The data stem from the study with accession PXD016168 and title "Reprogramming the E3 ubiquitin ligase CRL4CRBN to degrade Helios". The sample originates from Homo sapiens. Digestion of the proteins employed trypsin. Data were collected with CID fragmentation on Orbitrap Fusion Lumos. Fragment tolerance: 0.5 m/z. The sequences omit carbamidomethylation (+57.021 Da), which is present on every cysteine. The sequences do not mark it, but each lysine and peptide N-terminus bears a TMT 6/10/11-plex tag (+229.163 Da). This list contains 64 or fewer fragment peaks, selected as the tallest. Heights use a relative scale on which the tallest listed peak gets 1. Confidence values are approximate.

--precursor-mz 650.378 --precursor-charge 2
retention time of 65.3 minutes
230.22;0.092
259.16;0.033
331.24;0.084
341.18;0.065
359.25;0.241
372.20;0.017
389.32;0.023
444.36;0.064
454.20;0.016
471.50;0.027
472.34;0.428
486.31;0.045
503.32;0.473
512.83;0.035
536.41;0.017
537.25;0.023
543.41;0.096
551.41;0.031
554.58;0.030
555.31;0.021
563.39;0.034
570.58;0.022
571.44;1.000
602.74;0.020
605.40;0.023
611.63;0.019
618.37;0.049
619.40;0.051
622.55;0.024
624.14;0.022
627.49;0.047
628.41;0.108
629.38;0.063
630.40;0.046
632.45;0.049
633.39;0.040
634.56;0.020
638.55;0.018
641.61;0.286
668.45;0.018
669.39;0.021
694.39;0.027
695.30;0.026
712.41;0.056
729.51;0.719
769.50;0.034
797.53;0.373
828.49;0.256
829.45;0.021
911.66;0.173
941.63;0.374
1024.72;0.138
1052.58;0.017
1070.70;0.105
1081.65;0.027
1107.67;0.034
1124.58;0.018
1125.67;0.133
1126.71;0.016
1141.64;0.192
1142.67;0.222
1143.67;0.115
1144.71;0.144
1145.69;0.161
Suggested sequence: ELVPENLTR, very high, 99%
Calculated monoisotopic mass: 1298.7397 Da | Explained intensity: 72% | Bond coverage: 8 of 8 | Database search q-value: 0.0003 | Protein match: Unconventional myosin-VIIb (MYO7B, Q6PIF6) | Position in protein: 1959-1967 | Neutral mass: 1298.741 Da | Residues whose order the peaks leave open: none
Fragment annotation: 259.16 (y2-NH3) | 331.24 (a1) | 359.25 (b1) | 389.32 (y3) | 444.36 (a2) | 471.50 (y8^2) | 472.34 (b2) | 486.31 (y4-NH3) | 503.32 (y4) | 543.41 (a3) | 571.44 (b3) | 632.45 (y5) | 641.61 (p-H2O^2) | 668.45 (b4) | 712.41 (y6-NH3) | 729.51 (y6) | 769.50 (a5) | 797.53 (b5) | 828.49 (y7) | 829.45 (y7+i) | 911.66 (b6) | 941.63 (y8) | 1024.72 (b7) | 1107.67 (b8-H2O) | 1125.67 (b8) | 1126.71 (b8+i)